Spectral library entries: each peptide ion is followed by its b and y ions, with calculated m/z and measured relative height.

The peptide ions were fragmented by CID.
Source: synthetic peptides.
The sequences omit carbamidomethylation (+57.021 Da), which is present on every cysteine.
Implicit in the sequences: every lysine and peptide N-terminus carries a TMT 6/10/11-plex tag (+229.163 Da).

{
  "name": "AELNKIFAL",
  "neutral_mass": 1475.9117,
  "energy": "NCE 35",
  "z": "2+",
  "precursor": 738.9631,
  "x": [637.897,673.416,564.363,507.821,430.250,1047.676,934.592,1176.719,543.334,657.377,820.549,301.207,1014.635,1127.719],
  "i": [1000,950,740,440,150,140,110,90,60,60,60,50,30,20],
  "ion": ["b7++","b8++","b6++","b5++","b2","y7","y6","y8","b3","b4","y5","b1","b5","b6"]
}

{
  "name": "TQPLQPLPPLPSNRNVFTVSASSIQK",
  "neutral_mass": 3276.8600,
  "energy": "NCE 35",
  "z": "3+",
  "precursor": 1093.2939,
  "x": [1241.205,1410.303,1136.137,1007.609,797.472,982.542,1296.736,949.552,459.276,1065.107,1451.803,1165.165,1474.332,669.413,991.573,1331.232,885.017,1287.716,1314.798,376.276,1244.200,504.334,791.482,1048.620,1305.234,862.520,942.039,1039.084,1387.774,1149.668,1115.631,1361.776,704.450,833.478,890.499,1192.679,1208.681,1395.804,331.218,617.418,894.525,1509.847,1964.076,556.329,934.015,1411.851,1104.661,1498.883],
  "i": [1000,870,570,400,370,270,250,190,170,160,150,140,140,110,110,110,100,100,100,90,90,80,80,80,80,70,70,70,70,60,50,50,40,40,40,40,40,40,30,30,30,30,30,20,20,20,10,10],
  "ion": ["y21++","y24++","y19++","b7","b5","y16++","y10","y7","b2","b17++","b25++","b19++","y25++","b4","b16++","b23++","b14++","b22++","b10","y1","b21++","y2","y5","y8","y22++","y6","b15++","y17++","b24++","y9","b18++","y23++","y4","y13++","y14++","y20++","b20++","y11","b1","y3","b6","y12","y16","b3","y15++","b11","b8","b12"]
}

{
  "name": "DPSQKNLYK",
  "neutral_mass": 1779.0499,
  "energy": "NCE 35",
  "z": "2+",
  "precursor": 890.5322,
  "x": [718.437,1435.867,345.197,376.276,766.466,539.339,702.898,621.366,626.395,652.423,1123.724,1241.725,1404.789],
  "i": [1000,60,40,30,30,20,20,10,10,10,10,10,10],
  "ion": ["y8++","y8","b1","y1","y4","y2","b8++","b7++","y6++","y3","y5","b7","b8"]
}